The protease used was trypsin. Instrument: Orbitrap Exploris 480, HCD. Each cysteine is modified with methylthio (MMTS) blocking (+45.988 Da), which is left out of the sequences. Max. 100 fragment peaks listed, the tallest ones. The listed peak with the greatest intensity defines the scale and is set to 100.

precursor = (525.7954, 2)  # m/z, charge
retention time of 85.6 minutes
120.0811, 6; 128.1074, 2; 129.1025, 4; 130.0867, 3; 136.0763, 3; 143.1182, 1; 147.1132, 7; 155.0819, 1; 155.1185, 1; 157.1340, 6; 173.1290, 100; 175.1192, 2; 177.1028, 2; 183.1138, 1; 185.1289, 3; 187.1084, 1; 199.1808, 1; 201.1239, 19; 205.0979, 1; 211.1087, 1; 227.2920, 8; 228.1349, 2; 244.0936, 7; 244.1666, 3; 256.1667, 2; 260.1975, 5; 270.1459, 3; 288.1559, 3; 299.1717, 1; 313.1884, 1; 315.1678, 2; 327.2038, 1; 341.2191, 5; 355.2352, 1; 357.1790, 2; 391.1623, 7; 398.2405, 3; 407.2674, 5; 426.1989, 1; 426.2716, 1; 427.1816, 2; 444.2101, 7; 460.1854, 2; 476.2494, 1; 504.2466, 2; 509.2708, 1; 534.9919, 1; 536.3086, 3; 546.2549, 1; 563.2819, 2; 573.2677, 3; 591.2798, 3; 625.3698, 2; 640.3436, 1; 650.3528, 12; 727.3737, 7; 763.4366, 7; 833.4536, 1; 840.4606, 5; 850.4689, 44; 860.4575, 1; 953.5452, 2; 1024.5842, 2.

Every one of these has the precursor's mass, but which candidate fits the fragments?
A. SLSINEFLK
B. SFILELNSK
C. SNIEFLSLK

A.

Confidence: near certain
Peak annotations: {"F immonium": 120.08, "y1-H2O": 129.10, "y1-NH3": 130.09, "y1": 147.11, "a2": 173.13, "b2-H2O": 183.11, "b2": 201.12, "int(IN)": 228.13, "int(NE)": 244.09, "y2": 260.20, "b3-H2O": 270.15, "b3": 288.16, "int(SIN)": 315.17, "int(INE)": 357.18, "int(NEF)": 391.16, "y3": 407.27, "int(SINE)": 444.21, "int(INEF)": 504.25, "y4": 536.31, "y5": 650.35, "y6": 763.44, "y7": 850.47}